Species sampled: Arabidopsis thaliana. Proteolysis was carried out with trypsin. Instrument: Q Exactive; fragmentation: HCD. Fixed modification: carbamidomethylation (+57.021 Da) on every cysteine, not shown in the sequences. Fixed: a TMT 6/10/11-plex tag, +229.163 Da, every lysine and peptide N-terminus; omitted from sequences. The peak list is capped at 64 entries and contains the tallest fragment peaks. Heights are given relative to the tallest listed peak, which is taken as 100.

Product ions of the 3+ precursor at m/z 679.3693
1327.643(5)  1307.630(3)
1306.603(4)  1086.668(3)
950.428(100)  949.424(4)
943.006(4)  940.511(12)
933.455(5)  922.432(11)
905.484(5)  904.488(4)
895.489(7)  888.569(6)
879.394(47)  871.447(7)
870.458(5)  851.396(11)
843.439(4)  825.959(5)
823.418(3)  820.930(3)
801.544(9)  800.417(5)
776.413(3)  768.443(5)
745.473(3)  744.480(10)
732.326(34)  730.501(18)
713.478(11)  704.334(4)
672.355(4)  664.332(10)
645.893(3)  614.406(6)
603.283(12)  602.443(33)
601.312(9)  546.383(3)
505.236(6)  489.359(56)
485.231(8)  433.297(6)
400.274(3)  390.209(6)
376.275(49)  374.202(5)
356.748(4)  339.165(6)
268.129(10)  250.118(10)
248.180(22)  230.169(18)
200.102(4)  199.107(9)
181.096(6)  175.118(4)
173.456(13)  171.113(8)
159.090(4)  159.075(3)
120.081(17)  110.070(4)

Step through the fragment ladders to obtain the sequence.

A neutral mass of 2035.086 Da follows from the precursor at m/z 679.3693 with charge 3+.

y series, read from the C-terminus, starting from water plus a proton (19.018):
y1 376.275: +357.257 = K(+229.16)
y2 489.359: +113.084 = L/I
y3 602.443: +113.084 = L/I
y4 730.501: +128.058 = Q
y5 801.544: +71.043 = A
y6 888.569: +87.025 = S
y8 1086.668: +198.099 = a mass that would fit P + T
From the final y ion to the whole peptide (MH+): 949.43 = an unread stretch

b series, read from the N-terminus, starting from a proton (1.007):
b ion 603.283: +602.276 = an unread stretch
b ion 732.326: +129.043 = E
b ion 879.394: +147.068 = F
b ion 950.428: +71.034 = A
b ion 1306.603: +356.175 = an unread stretch

What the steps support is {602.276}EFA{198.099}SAQLLK; they leave the rest open. L is written for L/I.

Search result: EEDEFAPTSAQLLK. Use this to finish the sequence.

(tmt)-EED accounts for the 602.276 gap (calc. 602.275).
PT accounts for the 198.099 gap (calc. 198.100).
Total: 2035.088 Da calculated, 2035.086 Da from the precursor.

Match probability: 0.99
Fragment assignments: b6 at 950.428, y2 at 489.359, y1 at 376.275, b5 at 879.394, b4 at 732.326, y3 at 602.443, intact tag at 230.169, y4 at 730.501, immonium F at 120.081, b3 at 603.283, a6 at 922.432, a5 at 851.396, y4-17 at 713.478, int(PT) at 199.107, y5 at 801.544, int(PT-28) at 171.113, int(PTSAQ) at 485.231, y6 at 888.569, int(PT-18) at 181.096, b10 at 1306.603, int(AQ) at 200.102, int(SA) at 159.075, y8 at 1086.668